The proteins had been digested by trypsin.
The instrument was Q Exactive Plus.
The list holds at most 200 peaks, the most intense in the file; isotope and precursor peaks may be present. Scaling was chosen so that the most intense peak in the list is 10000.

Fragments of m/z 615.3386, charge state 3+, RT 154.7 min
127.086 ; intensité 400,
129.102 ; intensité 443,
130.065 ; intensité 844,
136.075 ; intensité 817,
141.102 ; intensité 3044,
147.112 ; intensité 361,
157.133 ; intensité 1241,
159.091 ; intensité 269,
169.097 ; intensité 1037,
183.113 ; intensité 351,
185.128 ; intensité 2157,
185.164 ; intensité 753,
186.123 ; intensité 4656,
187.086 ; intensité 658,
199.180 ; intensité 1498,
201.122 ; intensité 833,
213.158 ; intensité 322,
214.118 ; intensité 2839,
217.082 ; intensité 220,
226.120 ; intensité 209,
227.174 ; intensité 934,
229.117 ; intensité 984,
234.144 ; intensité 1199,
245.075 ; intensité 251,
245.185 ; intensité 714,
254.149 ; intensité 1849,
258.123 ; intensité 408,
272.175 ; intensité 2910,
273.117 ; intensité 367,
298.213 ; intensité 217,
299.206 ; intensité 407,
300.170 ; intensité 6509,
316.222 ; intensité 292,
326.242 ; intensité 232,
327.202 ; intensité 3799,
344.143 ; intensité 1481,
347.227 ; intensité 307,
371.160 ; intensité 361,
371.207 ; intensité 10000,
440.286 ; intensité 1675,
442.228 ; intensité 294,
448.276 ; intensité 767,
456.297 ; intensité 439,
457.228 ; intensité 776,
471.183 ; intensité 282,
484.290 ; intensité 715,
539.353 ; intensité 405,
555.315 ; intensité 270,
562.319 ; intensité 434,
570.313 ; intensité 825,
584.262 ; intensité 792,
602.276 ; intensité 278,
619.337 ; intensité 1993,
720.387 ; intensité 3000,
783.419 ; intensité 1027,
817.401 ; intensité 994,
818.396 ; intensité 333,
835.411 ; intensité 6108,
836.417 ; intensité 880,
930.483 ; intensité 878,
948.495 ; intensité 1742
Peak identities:
147.112	y1 +K
234.144	y2 +S
347.227	y3 +L
448.276	y4 +T
562.319	y5 +N
619.337	y6 +G
720.387	y7 +T
835.411	y8 +D
948.495	y9 +I
214.118	b2 +NV
327.202	b3 +L
440.286	b4 +I
539.353	b5 +V
783.419	b7 +ED
129.102	y1-H2O
817.401	y8-H2O
930.483	y9-H2O
186.123	a2
299.206	a3
183.113	int LS-H2O
185.164	int VL-CO
199.180	int LI-CO
201.122	int LS
213.158	int VL
217.082	int DT
227.174	int LI
229.117	int VE
245.075	int ED
273.117	int TGN
326.242	int VLI
344.143	int VED
457.228	int IVED
836.417	y8 13C
Sequence: NVLIVEDIIDTGNTLSK (confidence 99%)
Modifications: none; Elemental formula: C80H138N20O29; Mass error: +0.1 ppm; Explained intensity: 53%; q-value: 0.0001; Source protein: Hypoxanthine phosphoribosyltransferase (PBANKA_1210800, A0A509AN79); Protein positions: 139-155; Order not fixed by the main ion series: N1-V2, E6-D7